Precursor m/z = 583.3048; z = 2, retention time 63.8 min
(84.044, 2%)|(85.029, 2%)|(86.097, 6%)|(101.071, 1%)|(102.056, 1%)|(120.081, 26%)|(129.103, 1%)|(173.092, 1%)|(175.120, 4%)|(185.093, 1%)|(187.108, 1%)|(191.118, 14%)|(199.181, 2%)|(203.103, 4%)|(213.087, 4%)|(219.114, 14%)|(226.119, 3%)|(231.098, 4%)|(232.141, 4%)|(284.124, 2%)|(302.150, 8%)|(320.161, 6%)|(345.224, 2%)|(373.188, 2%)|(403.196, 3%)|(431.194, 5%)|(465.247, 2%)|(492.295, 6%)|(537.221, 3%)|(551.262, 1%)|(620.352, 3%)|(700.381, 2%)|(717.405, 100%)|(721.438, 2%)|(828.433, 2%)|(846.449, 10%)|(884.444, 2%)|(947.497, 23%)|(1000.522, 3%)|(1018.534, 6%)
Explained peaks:
| m/z | ion |
|---|---|
| 175.120 | y1 +R |
| 232.141 | y2 +G |
| 345.224 | y3 +L |
| 492.295 | y4 +F |
| 620.352 | y5 +Q |
| 717.405 | y6 +P |
| 846.449 | y7 +E |
| 947.497 | y8 +T |
| 1018.534 | y9 +A |
| 219.114 | b2 +FA |
| 320.161 | b3 +T |
| 700.381 | y6-NH3 |
| 828.433 | y7-H2O |
| 465.247 | y8-H2O(2+) |
| 1000.522 | y9-H2O |
| 302.150 | b3-H2O |
| 431.194 | b4-H2O |
| 191.118 | a2 |
| 173.092 | int(AT) |
| 203.103 | int(TE-CO) |
| 213.087 | int(TE-H2O) |
| 226.119 | int(PQ) |
| 231.098 | int(TE) |
| 373.188 | int(PQF) |
| 84.044 | imm(E-H2O) |
| 86.097 | imm(L/I) |
| 101.071 | imm(Q) |
| 102.056 | imm(E) |
| 120.081 | imm(F) |
Match: FATEPQFLGR
Match confidence: very strong, 99%
Modified residues: none
Precursor mass error: +2.0 ppm
Explained intensity: 93%
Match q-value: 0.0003
From protein: Talin rod domain-containing protein 1 (TLNRD1, Q9H1K6)
Location: 264-273
Protein's organism: Homo sapiens
Neutral mass: 1164.595 Da

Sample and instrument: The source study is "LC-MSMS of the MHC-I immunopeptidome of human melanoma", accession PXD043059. Species of origin: Homo sapiens. Enzyme field: none; sample not digested. Run on orbitrap.